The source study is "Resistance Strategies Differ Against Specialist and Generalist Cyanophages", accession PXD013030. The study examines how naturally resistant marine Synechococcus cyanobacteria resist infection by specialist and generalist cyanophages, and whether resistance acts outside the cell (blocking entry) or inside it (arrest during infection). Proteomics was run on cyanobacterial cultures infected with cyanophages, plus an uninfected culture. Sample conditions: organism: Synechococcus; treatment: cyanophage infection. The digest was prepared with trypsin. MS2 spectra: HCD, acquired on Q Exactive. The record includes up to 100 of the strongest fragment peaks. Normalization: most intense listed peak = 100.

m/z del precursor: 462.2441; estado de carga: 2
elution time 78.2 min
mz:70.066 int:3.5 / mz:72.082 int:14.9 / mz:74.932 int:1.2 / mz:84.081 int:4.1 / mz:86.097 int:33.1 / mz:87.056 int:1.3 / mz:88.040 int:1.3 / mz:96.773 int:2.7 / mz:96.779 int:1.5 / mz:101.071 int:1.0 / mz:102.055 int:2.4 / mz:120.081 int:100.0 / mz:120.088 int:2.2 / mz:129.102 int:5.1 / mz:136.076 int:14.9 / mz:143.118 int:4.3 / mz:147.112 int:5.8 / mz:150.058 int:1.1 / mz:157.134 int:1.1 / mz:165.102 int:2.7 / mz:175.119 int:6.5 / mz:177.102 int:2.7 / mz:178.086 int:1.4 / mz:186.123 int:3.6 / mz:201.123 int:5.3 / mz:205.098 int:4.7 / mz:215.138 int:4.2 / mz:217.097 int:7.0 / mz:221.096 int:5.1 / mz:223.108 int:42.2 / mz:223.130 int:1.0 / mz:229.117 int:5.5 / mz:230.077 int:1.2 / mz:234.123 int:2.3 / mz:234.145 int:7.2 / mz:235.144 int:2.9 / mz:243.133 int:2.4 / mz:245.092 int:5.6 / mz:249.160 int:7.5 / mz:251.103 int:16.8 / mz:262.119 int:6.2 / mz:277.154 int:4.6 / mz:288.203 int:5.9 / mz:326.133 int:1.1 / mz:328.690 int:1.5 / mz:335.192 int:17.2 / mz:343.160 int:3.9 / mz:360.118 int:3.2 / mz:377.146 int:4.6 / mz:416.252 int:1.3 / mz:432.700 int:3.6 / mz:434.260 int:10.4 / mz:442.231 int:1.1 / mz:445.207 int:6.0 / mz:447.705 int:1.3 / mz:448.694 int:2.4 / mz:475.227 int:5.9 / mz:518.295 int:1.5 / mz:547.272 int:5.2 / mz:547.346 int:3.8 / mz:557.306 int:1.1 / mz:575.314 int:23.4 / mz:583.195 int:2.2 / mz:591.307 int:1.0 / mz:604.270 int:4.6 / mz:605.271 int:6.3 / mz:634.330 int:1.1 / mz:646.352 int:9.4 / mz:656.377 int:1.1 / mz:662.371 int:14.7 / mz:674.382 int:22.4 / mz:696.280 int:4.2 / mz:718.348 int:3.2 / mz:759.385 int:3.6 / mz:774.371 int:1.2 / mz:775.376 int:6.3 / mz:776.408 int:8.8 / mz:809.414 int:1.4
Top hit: FNDLVTSK, very strong
Molecular formula: C41H66N10O14 | Monoisotopic mass: 922.4760 Da | Bond coverage: 7 of 7 | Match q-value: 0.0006 | Residues whose order the peaks leave open: none
What each peak is: 147.112 = y1, 234.145 = y2, 335.192 = y3, 434.260 = y4, 547.346 = y5, 662.371 = y6, 776.408 = y7, 262.119 = b2, 377.146 = b3, 129.102 = y1-18, 416.252 = y4-18, 759.385 = y7-17, 245.092 = b2-17, 360.118 = b3-17, 234.123 = a2, 201.123 = int. VT, 229.117 = int. DL, 230.077 = int. ND, 343.160 = int. NDL, 442.231 = int. NDLV, 72.082 = imm(V), 84.081 = imm(K-17), 86.097 = imm(L/I), 87.056 = imm(N), 88.040 = imm(D), 120.081 = imm(F)